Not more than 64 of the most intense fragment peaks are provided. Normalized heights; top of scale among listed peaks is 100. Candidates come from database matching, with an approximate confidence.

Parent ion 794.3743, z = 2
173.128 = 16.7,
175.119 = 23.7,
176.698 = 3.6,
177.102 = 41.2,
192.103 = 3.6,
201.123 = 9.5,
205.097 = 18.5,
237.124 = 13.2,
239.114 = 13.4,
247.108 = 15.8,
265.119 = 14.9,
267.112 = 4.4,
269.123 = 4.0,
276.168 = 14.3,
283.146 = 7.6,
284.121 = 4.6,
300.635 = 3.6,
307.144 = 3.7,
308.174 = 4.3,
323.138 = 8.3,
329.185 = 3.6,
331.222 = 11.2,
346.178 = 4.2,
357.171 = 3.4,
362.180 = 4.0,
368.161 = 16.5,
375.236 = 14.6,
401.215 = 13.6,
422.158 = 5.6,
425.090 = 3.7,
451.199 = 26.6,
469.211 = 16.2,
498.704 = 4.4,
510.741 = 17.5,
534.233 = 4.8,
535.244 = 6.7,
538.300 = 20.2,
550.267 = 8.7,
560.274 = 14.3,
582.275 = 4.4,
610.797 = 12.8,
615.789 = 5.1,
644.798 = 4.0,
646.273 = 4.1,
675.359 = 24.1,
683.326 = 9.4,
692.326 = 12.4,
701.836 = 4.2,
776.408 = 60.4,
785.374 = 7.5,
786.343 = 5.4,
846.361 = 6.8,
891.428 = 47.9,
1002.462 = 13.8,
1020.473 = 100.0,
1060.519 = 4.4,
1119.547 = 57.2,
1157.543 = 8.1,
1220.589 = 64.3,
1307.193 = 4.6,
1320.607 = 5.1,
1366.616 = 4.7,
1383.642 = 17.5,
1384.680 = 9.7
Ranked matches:
1) GFYTVEDTHYVTR	99%
Modifications: none; Mass error: -1.6 ppm; Cleavages seen: 11 of 12; Termini: one end was not made by the enzyme; Order not shown by the fragments: G1-F2
Peak identities:
173.128 = 16.7 int TV-CO,
175.119 = 23.7 y1,
176.698 = 3.6 none,
177.102 = 41.2 a2,
192.103 = 3.6 none,
201.123 = 9.5 int TV,
205.097 = 18.5 b2,
237.124 = 13.2 int YT-CO,
239.114 = 13.4 int TH,
247.108 = 15.8 int YT-H2O,
265.119 = 14.9 int YT,
267.112 = 4.4 none,
269.123 = 4.0 none,
276.168 = 14.3 y2,
283.146 = 7.6 none,
284.121 = 4.6 none,
300.635 = 3.6 none,
307.144 = 3.7 none,
308.174 = 4.3 none,
323.138 = 8.3 none,
329.185 = 3.6 none,
331.222 = 11.2 none,
346.178 = 4.2 none,
357.171 = 3.4 none,
362.180 = 4.0 none,
368.161 = 16.5 b3,
375.236 = 14.6 y3,
401.215 = 13.6 none,
422.158 = 5.6 none,
425.090 = 3.7 none,
451.199 = 26.6 b4-H2O,
469.211 = 16.2 b4,
498.704 = 4.4 none,
510.741 = 17.5 y8^2,
534.233 = 4.8 none,
535.244 = 6.7 none,
538.300 = 20.2 y4,
550.267 = 8.7 b5-H2O,
560.274 = 14.3 y9^2,
582.275 = 4.4 none,
610.797 = 12.8 y10^2,
615.789 = 5.1 none,
644.798 = 4.0 none,
646.273 = 4.1 none,
675.359 = 24.1 y5,
683.326 = 9.4 y11-H2O^2,
692.326 = 12.4 y11^2,
701.836 = 4.2 none,
776.408 = 60.4 y6,
785.374 = 7.5 p-H2O^2,
786.343 = 5.4 none,
846.361 = 6.8 none,
891.428 = 47.9 y7,
1002.462 = 13.8 y8-H2O,
1020.473 = 100.0 y8,
1060.519 = 4.4 none,
1119.547 = 57.2 y9,
1157.543 = 8.1 none,
1220.589 = 64.3 y10,
1307.193 = 4.6 none,
1320.607 = 5.1 none,
1366.616 = 4.7 y11-NH3,
1383.642 = 17.5 y11,
1384.680 = 9.7 none

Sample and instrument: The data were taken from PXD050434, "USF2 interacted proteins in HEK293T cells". Sampled organism(s): Homo sapiens. Recorded for this sample: strain: HEK293T; material: cells; genotype: overexpression of GFP-USF2; treatment: GFP-Trap pull-down (bait GFP-USF2); extract: GFP-Trap eluate. Peptides were produced with trypsin as the protease. Data were collected with HCD fragmentation on Orbitrap Exploris 240.